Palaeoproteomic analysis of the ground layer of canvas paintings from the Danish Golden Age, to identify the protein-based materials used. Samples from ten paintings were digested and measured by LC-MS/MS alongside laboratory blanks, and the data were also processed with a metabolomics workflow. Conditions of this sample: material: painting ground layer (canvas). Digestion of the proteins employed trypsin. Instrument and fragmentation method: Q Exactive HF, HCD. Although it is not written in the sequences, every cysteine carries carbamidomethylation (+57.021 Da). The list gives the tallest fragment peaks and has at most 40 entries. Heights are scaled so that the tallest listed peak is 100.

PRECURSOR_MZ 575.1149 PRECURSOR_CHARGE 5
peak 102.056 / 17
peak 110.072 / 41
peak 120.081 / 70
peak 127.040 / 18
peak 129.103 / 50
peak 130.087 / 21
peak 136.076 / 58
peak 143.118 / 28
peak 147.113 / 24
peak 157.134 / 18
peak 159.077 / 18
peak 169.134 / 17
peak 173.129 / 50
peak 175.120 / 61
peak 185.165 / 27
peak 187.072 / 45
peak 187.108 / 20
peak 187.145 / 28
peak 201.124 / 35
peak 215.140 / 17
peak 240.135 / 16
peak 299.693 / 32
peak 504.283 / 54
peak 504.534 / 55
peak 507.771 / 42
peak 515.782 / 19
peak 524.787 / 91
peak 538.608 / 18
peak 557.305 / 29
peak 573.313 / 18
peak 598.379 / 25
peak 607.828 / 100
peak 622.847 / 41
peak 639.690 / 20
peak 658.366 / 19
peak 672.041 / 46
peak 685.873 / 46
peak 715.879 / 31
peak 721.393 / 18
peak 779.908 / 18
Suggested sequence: AGHVGR(+14.02)GQLTGPVADAGVTVTEADLPGRR
Confidence: 35%
Precursor neutral mass: 2870.538 Da
Fragment matches: 607.828 -> y11^2+, 524.787 -> b11^2+, 175.120 -> y1, 173.129 -> internal VT-28, 685.873 -> y13^2+, 187.072 -> internal AD, 507.771 -> y9^2+, 622.847 -> b13^2+, 110.072 -> immonium H, 201.124 -> internal VT, 299.693 -> y5^2+, 715.879 -> b15^2+, 557.305 -> y10^2+, 187.145 -> internal LT-28, 598.379 -> y5, 130.087 -> y3^3+, 515.782 -> b11-18^2+, 658.366 -> b14^2+, 721.393 -> y14^2+, 779.908 -> b17^2+, 159.077 -> internal TG, 573.313 -> b12^2+, 102.056 -> immonium E, 215.140 -> internal LT